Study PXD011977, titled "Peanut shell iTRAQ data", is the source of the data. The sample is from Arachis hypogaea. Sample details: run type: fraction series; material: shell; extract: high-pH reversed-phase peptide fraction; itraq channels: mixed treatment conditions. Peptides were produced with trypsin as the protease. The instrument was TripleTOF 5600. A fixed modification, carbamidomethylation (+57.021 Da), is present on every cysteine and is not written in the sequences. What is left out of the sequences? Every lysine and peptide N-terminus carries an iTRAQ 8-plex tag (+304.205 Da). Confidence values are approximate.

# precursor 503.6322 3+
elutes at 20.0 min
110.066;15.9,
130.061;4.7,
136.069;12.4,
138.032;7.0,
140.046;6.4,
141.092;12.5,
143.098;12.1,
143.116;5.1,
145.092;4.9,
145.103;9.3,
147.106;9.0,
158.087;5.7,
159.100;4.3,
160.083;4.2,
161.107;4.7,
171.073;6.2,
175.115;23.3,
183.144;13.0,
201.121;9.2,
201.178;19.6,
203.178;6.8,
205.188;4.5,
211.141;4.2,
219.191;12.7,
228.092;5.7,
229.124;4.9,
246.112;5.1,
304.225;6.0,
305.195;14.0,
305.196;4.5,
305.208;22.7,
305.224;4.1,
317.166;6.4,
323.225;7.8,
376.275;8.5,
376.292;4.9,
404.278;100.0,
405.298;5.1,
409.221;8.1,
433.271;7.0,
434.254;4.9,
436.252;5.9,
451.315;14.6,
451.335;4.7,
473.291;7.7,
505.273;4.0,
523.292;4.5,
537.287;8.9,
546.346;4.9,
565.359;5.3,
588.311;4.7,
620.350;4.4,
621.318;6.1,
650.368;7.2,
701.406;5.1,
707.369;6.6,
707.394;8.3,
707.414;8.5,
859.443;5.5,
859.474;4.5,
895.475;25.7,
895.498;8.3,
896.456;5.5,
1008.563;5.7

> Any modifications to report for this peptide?
No, nothing to report.

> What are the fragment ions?
246.112 = internal-STG, 376.292 = a1, 409.221 = y3, 537.287 = y4, 650.368 = y5, 707.394 = y6, 895.475 = y8, 1008.563 = y9

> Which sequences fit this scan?
VPISTGLQYAR
P(correct): 0.99

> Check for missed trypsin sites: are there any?
Missed sites: 0.